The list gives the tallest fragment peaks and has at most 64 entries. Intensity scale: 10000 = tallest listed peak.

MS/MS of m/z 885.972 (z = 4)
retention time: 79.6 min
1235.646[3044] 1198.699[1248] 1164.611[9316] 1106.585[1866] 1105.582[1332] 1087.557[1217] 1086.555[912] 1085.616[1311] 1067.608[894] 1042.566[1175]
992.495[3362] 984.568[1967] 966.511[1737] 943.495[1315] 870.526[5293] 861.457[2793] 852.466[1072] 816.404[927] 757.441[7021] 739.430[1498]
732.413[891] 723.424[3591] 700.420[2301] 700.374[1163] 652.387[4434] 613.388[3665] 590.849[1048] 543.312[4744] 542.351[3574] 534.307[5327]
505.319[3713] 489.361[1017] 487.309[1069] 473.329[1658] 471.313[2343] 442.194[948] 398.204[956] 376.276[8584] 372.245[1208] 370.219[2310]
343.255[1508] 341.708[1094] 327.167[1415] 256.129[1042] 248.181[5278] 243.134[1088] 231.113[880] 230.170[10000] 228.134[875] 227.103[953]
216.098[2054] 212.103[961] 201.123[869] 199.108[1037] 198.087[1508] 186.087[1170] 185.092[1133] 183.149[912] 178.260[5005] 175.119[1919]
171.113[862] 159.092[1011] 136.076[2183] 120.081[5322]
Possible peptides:
1. (+229.16)-AAVAASGLNTLLEGDGQFTFLAPTNEAFEK(+229.16), near certain, 99%
Molecular formula: C154[13C]8H252N36[15N]2O50 | Explained intensity: 61% | Bonds covered: 18 of 29 | Source protein: Transforming growth factor-beta-induced protein ig-h3 (Tgfbi, A0A8C2M6Q6) | Taxon: Cricetulus griseus | Neutral mass: 3539.859 Da | Order not shown by the fragments: A1-A2, L12-L21, P23-T24
Labelled peaks: imm(F) = 120.081; int(AV) = 171.113; int(GQ) = 186.087; int(NT-H2O) = 198.087; int(PT) = 199.108; int(NT) = 216.098; int(LN) = 228.134; whole tag = 230.170; int(LE) = 243.134; b2 = 372.245; y1 = 376.276; int(PTNE) = 442.194; b3 = 471.313; y2-H2O = 487.309; y2 = 505.319; b4 = 542.351; b5 = 613.388; y3 = 652.387; b6 = 700.420; y4 = 723.424; b7-H2O = 739.430; b7 = 757.441; y5 = 852.466; b8 = 870.526; y6 = 966.511; b9 = 984.568; b10-H2O = 1067.608; b10 = 1085.616; y8 = 1164.611; b11 = 1198.699; y9 = 1235.646

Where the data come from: The material is from Cricetulus griseus. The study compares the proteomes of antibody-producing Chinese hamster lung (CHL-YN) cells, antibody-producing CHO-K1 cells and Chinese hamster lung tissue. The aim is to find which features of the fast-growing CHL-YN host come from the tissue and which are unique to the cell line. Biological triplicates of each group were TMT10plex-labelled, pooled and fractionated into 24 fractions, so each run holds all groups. Sample details: tmt channels: CHO-K1-IgG cells, CHL-YN-IgG cells, lung tissue (triplicates); fraction: 12. The protease here was trypsin. Fragment spectra were generated by HCD and measured on Orbitrap Fusion Lumos.